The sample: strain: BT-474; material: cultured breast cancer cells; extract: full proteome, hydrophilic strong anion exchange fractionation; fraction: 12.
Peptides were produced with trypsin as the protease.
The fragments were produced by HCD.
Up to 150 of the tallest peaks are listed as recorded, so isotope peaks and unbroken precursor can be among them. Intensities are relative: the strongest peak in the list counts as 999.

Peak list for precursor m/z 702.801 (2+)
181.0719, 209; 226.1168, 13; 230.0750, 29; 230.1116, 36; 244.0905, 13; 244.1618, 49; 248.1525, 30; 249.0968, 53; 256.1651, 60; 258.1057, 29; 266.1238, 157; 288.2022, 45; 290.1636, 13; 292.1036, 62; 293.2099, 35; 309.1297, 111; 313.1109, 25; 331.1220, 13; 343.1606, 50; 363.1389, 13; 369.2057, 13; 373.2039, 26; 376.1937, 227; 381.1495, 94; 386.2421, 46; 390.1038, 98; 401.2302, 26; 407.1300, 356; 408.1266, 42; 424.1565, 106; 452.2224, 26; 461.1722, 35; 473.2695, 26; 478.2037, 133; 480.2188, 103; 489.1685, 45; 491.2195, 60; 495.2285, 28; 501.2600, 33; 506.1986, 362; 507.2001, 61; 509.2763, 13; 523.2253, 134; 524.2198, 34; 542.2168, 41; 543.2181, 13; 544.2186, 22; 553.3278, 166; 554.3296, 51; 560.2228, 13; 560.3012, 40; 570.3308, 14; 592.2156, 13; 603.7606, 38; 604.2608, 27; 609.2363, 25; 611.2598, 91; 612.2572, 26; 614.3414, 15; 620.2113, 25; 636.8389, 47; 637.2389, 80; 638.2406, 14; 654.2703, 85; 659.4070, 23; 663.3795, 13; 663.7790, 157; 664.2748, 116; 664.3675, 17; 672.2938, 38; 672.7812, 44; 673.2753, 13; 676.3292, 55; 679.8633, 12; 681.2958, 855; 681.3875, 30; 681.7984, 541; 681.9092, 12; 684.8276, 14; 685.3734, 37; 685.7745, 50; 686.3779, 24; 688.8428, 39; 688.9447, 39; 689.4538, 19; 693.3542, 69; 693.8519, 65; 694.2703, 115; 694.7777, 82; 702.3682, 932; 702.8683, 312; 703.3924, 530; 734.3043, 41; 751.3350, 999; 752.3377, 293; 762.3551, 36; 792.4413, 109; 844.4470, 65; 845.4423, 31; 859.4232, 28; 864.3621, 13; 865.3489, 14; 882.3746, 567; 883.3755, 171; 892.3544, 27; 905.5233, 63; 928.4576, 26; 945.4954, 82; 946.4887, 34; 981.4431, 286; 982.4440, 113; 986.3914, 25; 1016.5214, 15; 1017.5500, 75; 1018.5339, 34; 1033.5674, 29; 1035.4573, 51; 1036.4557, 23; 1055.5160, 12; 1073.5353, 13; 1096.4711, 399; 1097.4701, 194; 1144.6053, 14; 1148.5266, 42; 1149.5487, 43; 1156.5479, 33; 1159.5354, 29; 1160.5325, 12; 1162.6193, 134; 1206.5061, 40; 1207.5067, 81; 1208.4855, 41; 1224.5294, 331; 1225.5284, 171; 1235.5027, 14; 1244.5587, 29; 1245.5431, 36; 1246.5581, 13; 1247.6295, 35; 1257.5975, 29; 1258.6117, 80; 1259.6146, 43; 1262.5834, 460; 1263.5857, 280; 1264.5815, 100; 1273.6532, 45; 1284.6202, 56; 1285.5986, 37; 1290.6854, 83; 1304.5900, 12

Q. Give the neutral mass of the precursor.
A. In daltons, 1403.587, from (m/z − 1.00728) × 2.

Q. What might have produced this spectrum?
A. [Carbamyl]-HQDVMPYDSNR
Confidence: confident, 99%

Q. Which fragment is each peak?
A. b1 at 181.0719, internal QD at 244.0905, b2-NH3 at 292.1036, b2 at 309.1297, internal QDV at 343.1606, y3 at 376.1937, b3-NH3 at 407.1300, b3 at 424.1565, y4 at 491.2195, a4 at 495.2285, b4-NH3 at 506.1986, b4-NH3 iso1 at 507.2001, b4 at 523.2253, y10-H2O^2 at 603.7606, y10-H2O^2 iso1 at 604.2608, b5-NH3 at 637.2389, b5-NH3 iso1 at 638.2406, b5 at 654.2703, y6 at 751.3350, y6 iso1 at 752.3377, y7-H2O at 864.3621, y7-NH3 at 865.3489, y7 at 882.3746, y7 iso1 at 883.3755, y8 at 981.4431, y8 iso1 at 982.4440, y9 at 1096.4711, y9 iso1 at 1097.4701, y10-NH3 at 1207.5067, y10 at 1224.5294, y10 iso1 at 1225.5284

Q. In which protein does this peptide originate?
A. Tyrosine-protein phosphatase non-receptor type 23 (PTPN23, Q9H3S7), residues 1223 to 1233.

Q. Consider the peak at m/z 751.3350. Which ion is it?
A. The identity of the m/z 751.3350 peak is y6: the last 6 residues (PYDSNR), charge 1+.